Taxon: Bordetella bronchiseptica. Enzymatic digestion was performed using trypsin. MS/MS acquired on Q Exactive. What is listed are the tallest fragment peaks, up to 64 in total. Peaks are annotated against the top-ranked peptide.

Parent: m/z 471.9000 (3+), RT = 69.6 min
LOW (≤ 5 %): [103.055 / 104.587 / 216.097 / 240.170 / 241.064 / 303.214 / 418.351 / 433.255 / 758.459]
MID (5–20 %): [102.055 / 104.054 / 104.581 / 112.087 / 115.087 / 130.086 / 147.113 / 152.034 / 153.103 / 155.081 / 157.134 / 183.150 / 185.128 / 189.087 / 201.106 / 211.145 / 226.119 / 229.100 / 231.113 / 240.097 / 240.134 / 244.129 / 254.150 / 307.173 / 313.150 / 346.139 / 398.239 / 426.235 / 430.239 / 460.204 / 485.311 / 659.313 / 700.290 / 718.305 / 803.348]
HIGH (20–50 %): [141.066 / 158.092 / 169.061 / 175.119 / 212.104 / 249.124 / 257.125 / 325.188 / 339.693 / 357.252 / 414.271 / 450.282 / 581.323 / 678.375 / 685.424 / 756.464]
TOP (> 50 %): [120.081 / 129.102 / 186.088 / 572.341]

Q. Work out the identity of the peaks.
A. 102.055 is a1, 104.054 is M immonium, 112.087 is R-NH3 immonium, 120.081 is F immonium, 158.092 is y1-NH3, 175.119 is y1, 249.124 is a2, 303.214 is y2, 339.693 is y5++, 346.139 is b3-H2O, 433.255 is y3-NH3, 450.282 is y3, 460.204 is SEKD internal, 581.323 is y4, 678.375 is y5, 718.305 is b6-H2O

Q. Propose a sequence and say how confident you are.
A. EFSEKDPMFKR, almost certain
Further peaks fit a co-eluting peptide: ANAISAGPIK [z=2] - 147.113 is y1, 186.088 is b2, 257.125 is b3, 357.252 is y3, 414.271 is y4, 485.311 is y5, 572.341 is y6, 685.424 is y7, 756.464 is y8